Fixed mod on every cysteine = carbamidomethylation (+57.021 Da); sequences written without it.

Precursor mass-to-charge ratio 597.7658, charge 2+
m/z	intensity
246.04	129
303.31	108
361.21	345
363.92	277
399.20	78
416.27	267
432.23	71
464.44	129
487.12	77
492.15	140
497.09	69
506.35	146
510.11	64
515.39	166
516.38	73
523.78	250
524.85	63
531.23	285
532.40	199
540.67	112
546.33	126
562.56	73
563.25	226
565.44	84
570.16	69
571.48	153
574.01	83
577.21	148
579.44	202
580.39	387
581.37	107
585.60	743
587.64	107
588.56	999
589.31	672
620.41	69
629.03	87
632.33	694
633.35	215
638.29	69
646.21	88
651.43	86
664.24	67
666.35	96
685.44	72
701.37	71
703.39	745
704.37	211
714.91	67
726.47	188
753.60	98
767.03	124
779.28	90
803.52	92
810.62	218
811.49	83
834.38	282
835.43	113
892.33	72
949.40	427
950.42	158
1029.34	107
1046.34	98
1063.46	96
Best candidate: MNDMATDLQR
ID confidence: 99%
Runners-up: n/a
Error: +0.1 ppm
Matched intensity: 49%
Cleavages seen: 8 of 9
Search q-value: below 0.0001
Neutral mass: 1193.517 Da
Fragment matches:
b_2	246.04
y_2	303.31
b_3	361.21
y_3-NH3	399.20
y_3	416.27
b_4	492.15
y_4	531.23
b_5	563.25
precursor-H2O++	588.56
y_5	632.33
y_5 isotope	633.35
b_6-H2O	646.21
b_6	664.24
y_6-H2O	685.44
y_6	703.39
y_6 isotope	704.37
b_7	779.28
y_7	834.38
y_7 isotope	835.43
b_8	892.33
y_8	949.40
y_8 isotope	950.42
y_9	1063.46

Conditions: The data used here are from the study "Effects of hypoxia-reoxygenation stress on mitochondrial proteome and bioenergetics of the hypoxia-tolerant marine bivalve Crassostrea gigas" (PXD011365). Species: Magallana gigas. Conditions of this sample: material: gill mitochondria; extract: phosphoprotein-enriched mitochondrial proteins. The digesting enzyme was trypsin. Low-resolution MS/MS; allow 0.5 m/z on fragment masses.